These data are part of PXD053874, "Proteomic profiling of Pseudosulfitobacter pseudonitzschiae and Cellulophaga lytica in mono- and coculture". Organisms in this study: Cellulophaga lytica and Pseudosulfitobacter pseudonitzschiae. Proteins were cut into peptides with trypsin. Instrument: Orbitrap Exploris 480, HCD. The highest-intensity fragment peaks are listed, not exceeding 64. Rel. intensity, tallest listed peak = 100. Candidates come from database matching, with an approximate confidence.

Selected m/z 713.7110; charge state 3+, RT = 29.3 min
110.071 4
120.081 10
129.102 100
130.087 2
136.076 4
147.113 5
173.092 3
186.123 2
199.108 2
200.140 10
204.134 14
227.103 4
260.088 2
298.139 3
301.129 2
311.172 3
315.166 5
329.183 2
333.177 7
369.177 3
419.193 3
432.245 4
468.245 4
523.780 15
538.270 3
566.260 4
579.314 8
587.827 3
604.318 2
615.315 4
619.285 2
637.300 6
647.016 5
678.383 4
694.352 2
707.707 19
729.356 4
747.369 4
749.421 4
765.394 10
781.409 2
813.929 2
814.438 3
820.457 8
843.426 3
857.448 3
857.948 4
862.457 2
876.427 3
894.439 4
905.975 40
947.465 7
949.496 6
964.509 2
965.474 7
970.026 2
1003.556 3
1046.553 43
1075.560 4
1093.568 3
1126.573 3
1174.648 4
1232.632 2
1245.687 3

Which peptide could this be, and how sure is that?
EAKPSSFFAKPEAAVFVEGK (prob. 0.99)

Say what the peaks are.
Imm-F: 120.081
y(1)-18: 129.102
y(1)-17: 130.087
y(1): 147.113
a(2): 173.092
y(2)-18: 186.123
PE-28 internal: 199.108
AK internal: 200.140
y(2): 204.134
PE internal: 227.103
PEA internal: 298.139
b(3)-18: 311.172
y(3)-18: 315.166
b(3): 329.183
y(3): 333.177
PEAA internal: 369.177
PSSF internal: 419.193
y(4): 432.245
PEAAV internal: 468.245
y(10)^2: 523.780
PSSFF internal: 566.260
y(5): 579.314
y(11)^2: 587.827
y(17)^3: 604.318
PEAAVF internal: 615.315
PSSFFA internal: 637.300
y(18)^3: 647.016
y(6): 678.383
p-18^3: 707.707
b(7)-18: 729.356
b(7): 747.369
y(7): 749.421
y(15)^2: 813.929
y(15)^2 13C: 814.438
y(8): 820.457
y(16)^2: 857.448
y(16)^2 13C: 857.948
b(8)-18: 876.427
b(8): 894.439
y(17)^2: 905.975
b(9)-18: 947.465
y(9): 949.496
b(9): 965.474
y(18)^2: 970.026
y(10): 1046.553
b(10)-18: 1075.560
b(10): 1093.568
y(11): 1174.648
y(12): 1245.687